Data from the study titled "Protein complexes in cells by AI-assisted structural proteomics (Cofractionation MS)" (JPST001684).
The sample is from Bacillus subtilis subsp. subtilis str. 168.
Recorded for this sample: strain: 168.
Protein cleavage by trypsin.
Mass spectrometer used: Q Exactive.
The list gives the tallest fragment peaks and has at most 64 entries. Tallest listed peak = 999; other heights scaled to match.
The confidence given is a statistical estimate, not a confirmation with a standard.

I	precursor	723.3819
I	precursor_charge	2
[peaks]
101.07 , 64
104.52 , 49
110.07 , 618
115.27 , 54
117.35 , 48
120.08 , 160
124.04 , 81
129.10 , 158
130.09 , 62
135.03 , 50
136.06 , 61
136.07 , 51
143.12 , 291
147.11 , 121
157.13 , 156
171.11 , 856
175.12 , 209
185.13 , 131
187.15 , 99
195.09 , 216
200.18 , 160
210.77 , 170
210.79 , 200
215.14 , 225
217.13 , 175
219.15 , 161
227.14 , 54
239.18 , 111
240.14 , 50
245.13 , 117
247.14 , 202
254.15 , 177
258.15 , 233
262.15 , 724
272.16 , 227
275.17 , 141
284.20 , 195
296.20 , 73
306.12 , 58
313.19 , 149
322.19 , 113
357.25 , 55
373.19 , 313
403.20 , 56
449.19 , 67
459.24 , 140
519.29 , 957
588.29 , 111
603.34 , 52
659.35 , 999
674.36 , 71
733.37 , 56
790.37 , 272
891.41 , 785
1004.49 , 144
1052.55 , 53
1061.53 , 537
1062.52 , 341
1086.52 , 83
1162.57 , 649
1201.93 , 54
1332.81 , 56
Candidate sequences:
#1 VALTGLTMAEHFR (prob. 0.99)
Error: -0.3 ppm
Matched intensity: 42%
Backbone bonds with an ion: 10 of 12
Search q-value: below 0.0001
From protein: ATP synthase subunit beta (atpD, P37809)
Position in protein: 228-240
Species: Bacillus subtilis
Peak identities: 171.11 is b2, 891.41 is y7, 1162.57 is y10, 110.07 is H immonium, 1061.53 is y9, 143.12 is a2, 790.37 is y6, 272.16 is LTG internal, 175.12 is y1, 284.20 is b3, 254.15 is LTG-H2O internal, 120.08 is F immonium, 1004.49 is y8, 459.24 is y3, 322.19 is y2, 588.29 is y4, 403.20 is GLTM internal